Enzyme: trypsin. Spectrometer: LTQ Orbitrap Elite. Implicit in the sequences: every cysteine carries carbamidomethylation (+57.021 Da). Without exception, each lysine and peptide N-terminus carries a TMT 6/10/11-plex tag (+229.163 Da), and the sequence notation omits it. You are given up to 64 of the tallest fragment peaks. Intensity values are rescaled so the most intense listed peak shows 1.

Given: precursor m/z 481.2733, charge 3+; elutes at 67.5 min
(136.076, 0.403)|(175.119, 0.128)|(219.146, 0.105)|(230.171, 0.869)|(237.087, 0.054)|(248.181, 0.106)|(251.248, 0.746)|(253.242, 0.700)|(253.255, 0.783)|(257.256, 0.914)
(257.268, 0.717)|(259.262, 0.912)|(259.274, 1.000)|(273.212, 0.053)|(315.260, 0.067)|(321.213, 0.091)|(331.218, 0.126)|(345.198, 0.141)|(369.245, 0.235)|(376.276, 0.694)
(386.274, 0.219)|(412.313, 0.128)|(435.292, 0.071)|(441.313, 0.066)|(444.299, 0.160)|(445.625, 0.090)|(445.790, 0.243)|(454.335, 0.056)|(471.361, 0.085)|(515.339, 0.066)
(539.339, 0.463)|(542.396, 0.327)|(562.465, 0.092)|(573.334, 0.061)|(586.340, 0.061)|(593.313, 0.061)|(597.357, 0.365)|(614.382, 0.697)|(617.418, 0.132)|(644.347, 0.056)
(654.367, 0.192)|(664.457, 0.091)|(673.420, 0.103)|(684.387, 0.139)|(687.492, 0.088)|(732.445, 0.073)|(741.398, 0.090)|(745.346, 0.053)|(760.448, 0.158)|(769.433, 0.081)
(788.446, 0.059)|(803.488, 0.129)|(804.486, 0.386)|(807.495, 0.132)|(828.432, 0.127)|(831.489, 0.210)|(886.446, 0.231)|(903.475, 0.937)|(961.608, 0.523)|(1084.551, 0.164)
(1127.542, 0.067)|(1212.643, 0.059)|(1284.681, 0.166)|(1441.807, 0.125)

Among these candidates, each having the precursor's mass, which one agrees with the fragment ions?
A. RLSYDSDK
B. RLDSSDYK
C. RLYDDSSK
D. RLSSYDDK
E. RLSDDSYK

RLDSSDYK (B).

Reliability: secure
Assignments:
m/z 903.48: b6+
m/z 230.17: intact tag
m/z 614.38: b3+
m/z 376.28: y1+
m/z 539.34: y2+
m/z 136.08: imm. Y
m/z 597.36: b3-NH3+
m/z 886.45: b6-NH3+
m/z 386.27: b1+
m/z 654.37: y3+
m/z 760.45: a5+
m/z 684.39: b4-NH3+
m/z 828.43: y5+
m/z 1441.81: p+
m/z 741.40: y4+
m/z 471.36: a2+
m/z 788.45: b5+